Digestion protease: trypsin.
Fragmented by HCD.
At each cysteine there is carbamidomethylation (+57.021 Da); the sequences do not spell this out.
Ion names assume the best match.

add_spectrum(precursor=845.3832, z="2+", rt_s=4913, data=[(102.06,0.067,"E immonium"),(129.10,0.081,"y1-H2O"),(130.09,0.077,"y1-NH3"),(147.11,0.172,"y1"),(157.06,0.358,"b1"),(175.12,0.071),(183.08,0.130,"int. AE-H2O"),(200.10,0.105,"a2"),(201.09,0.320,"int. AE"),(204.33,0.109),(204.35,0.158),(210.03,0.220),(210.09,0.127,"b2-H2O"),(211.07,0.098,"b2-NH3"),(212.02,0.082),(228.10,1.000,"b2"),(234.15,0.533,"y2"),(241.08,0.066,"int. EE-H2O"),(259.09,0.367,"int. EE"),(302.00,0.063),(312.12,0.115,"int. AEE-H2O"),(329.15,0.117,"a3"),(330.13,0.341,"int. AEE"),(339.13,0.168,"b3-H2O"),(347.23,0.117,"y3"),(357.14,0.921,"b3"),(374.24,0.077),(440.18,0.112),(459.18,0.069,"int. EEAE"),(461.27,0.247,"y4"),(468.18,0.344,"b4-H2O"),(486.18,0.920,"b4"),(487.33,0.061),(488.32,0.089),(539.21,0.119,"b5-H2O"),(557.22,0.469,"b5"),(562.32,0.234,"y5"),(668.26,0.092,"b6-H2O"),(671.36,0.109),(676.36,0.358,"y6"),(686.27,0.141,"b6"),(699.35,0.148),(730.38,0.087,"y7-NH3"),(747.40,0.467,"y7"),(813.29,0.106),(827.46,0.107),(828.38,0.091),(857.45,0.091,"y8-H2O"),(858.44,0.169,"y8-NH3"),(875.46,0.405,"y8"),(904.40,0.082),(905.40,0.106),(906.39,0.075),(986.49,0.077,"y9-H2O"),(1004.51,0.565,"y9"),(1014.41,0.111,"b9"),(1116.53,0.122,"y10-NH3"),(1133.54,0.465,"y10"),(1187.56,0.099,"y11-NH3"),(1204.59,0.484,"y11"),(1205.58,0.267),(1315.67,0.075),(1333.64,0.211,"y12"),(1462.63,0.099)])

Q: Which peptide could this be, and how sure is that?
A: [Formyl]-QAEEAEEQANTNLSK
Posterior probability: 0.90
Other candidates: none found

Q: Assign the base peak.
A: m/z 228.10 is assigned as b2, that is, the first 2 residues (QA), charge 1+.